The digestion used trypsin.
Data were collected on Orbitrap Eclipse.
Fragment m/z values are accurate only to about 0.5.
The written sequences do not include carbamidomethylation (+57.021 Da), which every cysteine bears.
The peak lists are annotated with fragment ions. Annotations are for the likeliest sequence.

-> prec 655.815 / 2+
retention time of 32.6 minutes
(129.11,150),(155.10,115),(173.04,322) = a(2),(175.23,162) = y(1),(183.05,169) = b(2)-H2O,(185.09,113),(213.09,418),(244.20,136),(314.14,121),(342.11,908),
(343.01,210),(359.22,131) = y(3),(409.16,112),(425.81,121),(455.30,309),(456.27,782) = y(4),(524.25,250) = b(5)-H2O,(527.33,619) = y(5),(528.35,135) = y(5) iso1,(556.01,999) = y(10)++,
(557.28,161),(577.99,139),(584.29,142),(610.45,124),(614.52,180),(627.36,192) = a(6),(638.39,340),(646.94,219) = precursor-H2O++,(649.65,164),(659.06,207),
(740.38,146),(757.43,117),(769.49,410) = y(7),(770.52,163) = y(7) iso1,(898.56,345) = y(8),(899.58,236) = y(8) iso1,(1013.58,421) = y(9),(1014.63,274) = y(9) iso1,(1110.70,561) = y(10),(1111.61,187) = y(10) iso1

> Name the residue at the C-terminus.
That is arginine (R).

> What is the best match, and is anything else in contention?
#1 EAPDEIEAPSPR, 0.99

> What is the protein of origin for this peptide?
Uncharacterized protein (TGME49_246940, A0A125YH80), residues 110 to 121.

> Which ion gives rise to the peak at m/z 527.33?
m/z 527.33, ion y(5), the last 5 residues (APSPR), charge 1+.

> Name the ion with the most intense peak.
At m/z 556.01 the ion is y(10)++, which denotes the last 10 residues (PDEIEAPSPR), charge 2+.

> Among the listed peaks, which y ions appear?
y1, y3, y4, y5, y7, y8, y9 and y10.